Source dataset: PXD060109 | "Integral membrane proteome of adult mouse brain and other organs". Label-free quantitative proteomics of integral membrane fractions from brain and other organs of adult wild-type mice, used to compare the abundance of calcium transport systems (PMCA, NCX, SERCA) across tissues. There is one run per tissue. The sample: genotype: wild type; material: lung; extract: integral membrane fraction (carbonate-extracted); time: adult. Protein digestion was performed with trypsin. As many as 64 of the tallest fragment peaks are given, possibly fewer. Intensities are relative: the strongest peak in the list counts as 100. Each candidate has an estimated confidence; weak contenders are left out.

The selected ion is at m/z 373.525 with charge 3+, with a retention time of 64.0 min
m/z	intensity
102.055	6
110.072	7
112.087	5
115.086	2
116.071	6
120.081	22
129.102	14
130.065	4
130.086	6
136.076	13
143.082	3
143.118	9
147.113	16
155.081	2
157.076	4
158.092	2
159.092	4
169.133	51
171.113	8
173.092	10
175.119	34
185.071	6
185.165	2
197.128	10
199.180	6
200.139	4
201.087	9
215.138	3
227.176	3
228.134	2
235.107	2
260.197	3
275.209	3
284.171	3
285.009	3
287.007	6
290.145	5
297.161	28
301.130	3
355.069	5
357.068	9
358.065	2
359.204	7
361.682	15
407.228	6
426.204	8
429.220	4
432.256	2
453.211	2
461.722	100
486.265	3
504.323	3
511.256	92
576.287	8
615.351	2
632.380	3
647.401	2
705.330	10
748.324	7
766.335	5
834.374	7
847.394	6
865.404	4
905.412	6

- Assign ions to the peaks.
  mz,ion
175.12,y1
290.15,y2
297.16,y4^2
361.68,y5^2
426.20,y6^2
461.72,y7^2
511.26,y8^2
197.13,b2
158.09,y1-NH3
429.22,y3-NH3
576.29,y4-NH3
705.33,y5-NH3
834.37,y6-NH3
905.41,y7-NH3
453.21,y7-NH3^2
169.13,a2
143.12,internal-VA-CO
171.11,internal-VA
173.09,internal-AE-CO
201.09,internal-AE
102.06,imm E
112.09,imm R-NH3
120.08,imm F

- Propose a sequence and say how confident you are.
  PVAEEFRDR (very high, 99%)

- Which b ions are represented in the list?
  b2.

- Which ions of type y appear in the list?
  y1, y2, y4, y5, y6, y7 and y8.

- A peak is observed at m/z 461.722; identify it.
  The ion at m/z 461.722 is y7^2, corresponding to the last 7 residues (AEEFRDR), charge 2+.

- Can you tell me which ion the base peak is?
  It is y7^2 at m/z 461.722: the last 7 residues (AEEFRDR), charge 2+.